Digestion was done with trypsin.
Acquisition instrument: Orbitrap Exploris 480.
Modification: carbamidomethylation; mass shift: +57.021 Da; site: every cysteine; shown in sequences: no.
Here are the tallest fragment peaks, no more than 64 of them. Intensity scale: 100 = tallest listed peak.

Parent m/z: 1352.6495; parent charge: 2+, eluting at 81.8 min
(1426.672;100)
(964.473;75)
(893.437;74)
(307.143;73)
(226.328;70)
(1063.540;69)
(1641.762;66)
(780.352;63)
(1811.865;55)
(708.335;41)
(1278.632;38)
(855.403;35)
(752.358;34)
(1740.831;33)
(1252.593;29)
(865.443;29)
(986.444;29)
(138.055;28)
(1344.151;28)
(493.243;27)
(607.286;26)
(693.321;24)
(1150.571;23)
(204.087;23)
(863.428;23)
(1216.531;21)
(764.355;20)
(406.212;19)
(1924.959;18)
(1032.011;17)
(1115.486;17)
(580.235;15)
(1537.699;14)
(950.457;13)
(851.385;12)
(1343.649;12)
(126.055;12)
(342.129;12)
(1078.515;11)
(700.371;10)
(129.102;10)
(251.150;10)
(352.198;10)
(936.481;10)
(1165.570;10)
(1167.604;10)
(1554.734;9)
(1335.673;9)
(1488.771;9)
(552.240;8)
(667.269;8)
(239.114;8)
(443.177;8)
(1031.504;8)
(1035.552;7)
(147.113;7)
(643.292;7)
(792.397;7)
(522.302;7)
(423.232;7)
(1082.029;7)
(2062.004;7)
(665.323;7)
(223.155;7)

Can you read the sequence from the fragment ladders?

From precursor m/z 1352.6495 and charge 2+, the neutral mass comes to 2703.284 Da.

y series read C-terminus first; origin at water plus a proton (19.018):
y1 147.113: +128.095 = K
y2 307.143: +160.030 = C(+57.02)
y3 406.212: +99.069 = V
y4 493.243: +87.031 = S
y5 607.286: +114.043 = N
y6 708.335: +101.049 = T
y7 855.403: +147.068 = F
y8 986.444: +131.041 = M
y9 1115.486: +129.042 = E
y10 1216.531: +101.045 = T
y12 1426.672: +210.141 = tentatively L/I + P, order unknown
y13 1554.734: +128.062 = Q
y14 1641.762: +87.028 = S
y15 1740.831: +99.069 = V
y16 1811.865: +71.034 = A
y17 1924.959: +113.094 = L/I
y18 2062.004: +137.045 = H
Remaining mass between the last y ion and MH+: 642.29 = residues not identified by this step

b series, N-terminal end first, starting from the mass of a proton (1.007):
b? 643.292: +642.285 = residues not identified by this step
b? 780.352: +137.060 = H
b? 893.437: +113.085 = L/I
b? 964.473: +71.036 = A
b? 1063.540: +99.067 = V
b? 1150.571: +87.031 = S
b? 1278.632: +128.061 = Q
b? 1488.771: +210.139 = tentatively L/I + P, order unknown

Together the steps give {642.285}HLAVSQ{210.139}TEMFTNSVCK, with each open stretch written as its mass. Each L may be isoleucine.

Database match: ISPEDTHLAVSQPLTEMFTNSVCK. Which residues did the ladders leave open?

642.285: ISPEDT, 642.286 by calculation
210.139: PL, 210.137 by calculation
The peptide's calculated mass is 2703.288 Da.

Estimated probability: 0.99
Peak annotations:
- y1, 147.113
- y2, 307.143
- y3, 406.212
- y4, 493.243
- y5, 607.286
- y6, 708.335
- y7, 855.403
- y8, 986.444
- y9, 1115.486
- y10, 1216.531
- y12, 1426.672
- y13, 1554.734
- y14, 1641.762
- y15, 1740.831
- y16, 1811.865
- y17, 1924.959
- y18, 2062.004
- y18++, 1031.504
- y19++, 1082.029
- y22++, 1252.593
- b6, 643.292
- b7, 780.352
- b8, 893.437
- b9, 964.473
- b10, 1063.540
- b11, 1150.571
- b12, 1278.632
- b14, 1488.771
- y1-H2O, 129.102
- y13-NH3, 1537.699
- a7, 752.358
- a8, 865.443
- a9, 936.481
- a10, 1035.552
- prec-H2O++, 1343.649
- int(HL-CO), 223.155
- int(TH), 239.114
- int(HL), 251.150
- int(PED), 342.129
- int(THL), 352.198
- int(THLA), 423.232
- int(PEDT), 443.177
- int(PEDTH), 580.235
- int(PEDTHL), 693.321
- y18++ iso1, 1032.011
- prec-H2O++ iso1, 1344.151